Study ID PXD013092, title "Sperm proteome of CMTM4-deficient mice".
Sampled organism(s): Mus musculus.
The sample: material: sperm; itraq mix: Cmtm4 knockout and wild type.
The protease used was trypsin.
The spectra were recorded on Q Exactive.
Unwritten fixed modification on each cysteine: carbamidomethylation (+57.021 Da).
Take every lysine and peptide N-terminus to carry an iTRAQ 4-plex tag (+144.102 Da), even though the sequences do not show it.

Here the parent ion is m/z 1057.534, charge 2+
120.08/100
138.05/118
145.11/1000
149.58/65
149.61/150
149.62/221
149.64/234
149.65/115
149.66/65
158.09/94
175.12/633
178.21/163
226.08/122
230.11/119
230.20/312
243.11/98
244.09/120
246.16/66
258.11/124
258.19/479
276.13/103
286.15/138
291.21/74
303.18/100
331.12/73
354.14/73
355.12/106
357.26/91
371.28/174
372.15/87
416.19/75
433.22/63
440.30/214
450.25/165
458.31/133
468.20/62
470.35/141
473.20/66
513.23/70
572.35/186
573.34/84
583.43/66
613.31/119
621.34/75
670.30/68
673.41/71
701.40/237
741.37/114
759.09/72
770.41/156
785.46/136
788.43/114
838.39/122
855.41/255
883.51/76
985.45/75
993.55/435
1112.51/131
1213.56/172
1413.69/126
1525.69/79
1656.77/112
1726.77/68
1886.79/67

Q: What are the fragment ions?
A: 175.12 = y1+, 303.18 = y2+, 450.25 = y3+, 613.31 = y4+, 741.37 = y5+, 855.41 = y6+, 1112.51 = y8+, 1213.56 = y9+, 1656.77 = y13+, 258.19 = b1+, 371.28 = b2+, 458.31 = b3+, 572.35 = b4+, 701.40 = b5+, 788.43 = b6+, 158.09 = y1-NH3+, 286.15 = y2-NH3+, 433.22 = y3-NH3+, 838.39 = y6-NH3+, 1525.69 = y12-NH3+, 1726.77 = y14-NH3+, 440.30 = b3-H2O+, 770.41 = b6-H2O+, 883.51 = b7-H2O+, 230.20 = a1+, 226.08 = int NE-H2O, 230.11 = int TQ, 243.11 = int NQ, 244.09 = int NE, 258.11 = int QE, 276.13 = int FQ, 331.12 = int SNE, 354.14 = int QEN-H2O, 372.15 = int QEN, 473.20 = int TQEN, 120.08 = imm F, 145.11 = cleaved tag

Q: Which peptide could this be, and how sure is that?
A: ILSNESLTQENQYFQR
Assignment confidence: very strong
Could also be: nothing close

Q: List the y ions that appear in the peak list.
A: y1, y2, y3, y4, y5, y6, y8, y9 and y13.

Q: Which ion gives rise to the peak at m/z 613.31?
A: The annotation at m/z 613.31 is y4+, which stands for the last 4 residues (YFQR), charge 1+.

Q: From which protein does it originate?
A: Protein-arginine deiminase type-2 (Padi2, Q08642), residues 539 to 554.

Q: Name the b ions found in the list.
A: b1, b2, b3, b4, b5 and b6.